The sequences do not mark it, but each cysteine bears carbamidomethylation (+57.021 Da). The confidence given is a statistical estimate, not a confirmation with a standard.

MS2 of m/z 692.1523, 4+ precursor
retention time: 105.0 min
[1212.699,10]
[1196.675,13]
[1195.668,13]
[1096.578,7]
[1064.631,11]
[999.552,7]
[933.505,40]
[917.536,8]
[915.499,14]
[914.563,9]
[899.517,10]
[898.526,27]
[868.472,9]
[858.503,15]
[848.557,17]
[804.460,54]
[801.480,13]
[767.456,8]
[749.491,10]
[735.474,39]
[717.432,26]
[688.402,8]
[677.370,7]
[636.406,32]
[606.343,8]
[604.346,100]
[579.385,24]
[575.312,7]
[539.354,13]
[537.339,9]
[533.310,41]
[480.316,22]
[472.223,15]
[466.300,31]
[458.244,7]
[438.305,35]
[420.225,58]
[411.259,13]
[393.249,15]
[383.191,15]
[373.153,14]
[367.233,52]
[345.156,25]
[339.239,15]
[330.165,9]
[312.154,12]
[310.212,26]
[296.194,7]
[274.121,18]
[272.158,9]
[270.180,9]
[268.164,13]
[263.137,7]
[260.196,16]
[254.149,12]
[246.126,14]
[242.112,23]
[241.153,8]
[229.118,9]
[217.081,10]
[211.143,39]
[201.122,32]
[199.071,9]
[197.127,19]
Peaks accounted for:
260.196 → y2+
420.225 → y3+
533.310 → y4+
604.346 → y5+
717.432 → y6+
804.460 → y7+
933.505 → y8+
197.127 → b2+
310.212 → b3+
367.233 → b4+
466.300 → b5+
579.385 → b6+
636.406 → b7+
735.474 → b8+
848.557 → b9+
1064.631 → b11+
1195.668 → b12+
767.456 → b15++
915.499 → y8-H2O+
858.503 → b17-H2O++
339.239 → a4+
438.305 → a5+
199.071 → int SE-H2O
201.122 → int IS
211.143 → int PI
217.081 → int SE
229.118 → int VE
246.126 → int LC-CO
254.149 → int SIA-H2O
268.164 → int PIG
270.180 → int IGV
272.158 → int SIA
274.121 → int LC
312.154 → int ISE-H2O
330.165 → int ISE
345.156 → int ALC
411.259 → int PLVT
458.244 → int IALC
480.316 → int PIGVI
537.339 → int PIGVIG
1196.675 → b12+ isotope
Possible peptides:
- VPIGVIGVISEMKPLVTVESIALCLK, probability 0.99
Source protein: Gamma-glutamyl phosphate reductase (proA, A0A0K2GAX5) | Precursor neutral mass: 2764.580 Da | Residues the ladder does not order: V1-P2, S10-E11, K13-L15, V16-V18, L25-K26

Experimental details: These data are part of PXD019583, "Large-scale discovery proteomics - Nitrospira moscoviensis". Derived from Nitrospira moscoviensis. Experimental condition: run type: fraction series; strain: M-1; genome: NZ_CP011801.1; material: cells; medium: NOB mineral salts medium with nitrite; setting: membrane bioreactor, steady state; extract: soluble protein fraction, high pH reversed-phase fractionated; fraction: high pH fraction 8. Cleavage enzyme: trypsin. For these measurements the instrument was Q Exactive.